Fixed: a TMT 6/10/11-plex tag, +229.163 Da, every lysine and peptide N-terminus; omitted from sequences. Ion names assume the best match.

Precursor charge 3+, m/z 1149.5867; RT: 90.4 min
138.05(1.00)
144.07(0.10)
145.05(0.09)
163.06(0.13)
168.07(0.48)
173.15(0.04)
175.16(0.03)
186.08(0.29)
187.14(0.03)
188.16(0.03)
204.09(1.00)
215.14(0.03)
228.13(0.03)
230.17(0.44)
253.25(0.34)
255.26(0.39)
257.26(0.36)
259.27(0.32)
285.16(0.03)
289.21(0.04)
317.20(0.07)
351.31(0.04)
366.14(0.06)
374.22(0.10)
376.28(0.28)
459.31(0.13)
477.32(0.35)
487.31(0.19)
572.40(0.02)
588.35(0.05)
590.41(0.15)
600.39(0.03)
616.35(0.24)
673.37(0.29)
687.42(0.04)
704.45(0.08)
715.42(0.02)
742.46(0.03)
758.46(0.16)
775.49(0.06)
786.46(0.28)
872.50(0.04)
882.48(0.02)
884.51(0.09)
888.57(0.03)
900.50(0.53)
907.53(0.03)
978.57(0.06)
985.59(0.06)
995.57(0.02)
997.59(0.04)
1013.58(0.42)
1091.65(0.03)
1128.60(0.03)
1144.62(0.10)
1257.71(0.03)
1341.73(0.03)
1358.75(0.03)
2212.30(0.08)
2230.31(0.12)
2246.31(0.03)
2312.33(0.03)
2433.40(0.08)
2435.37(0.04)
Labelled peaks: no ion series assigned
Rank 1: no confident match
Measured neutral mass: 3445.738 Da

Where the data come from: Organism(s): Lathyrus oleraceus subsp. oleraceus. Proteins were proteolysed with trypsin. What were the spectra measured on? Q Exactive.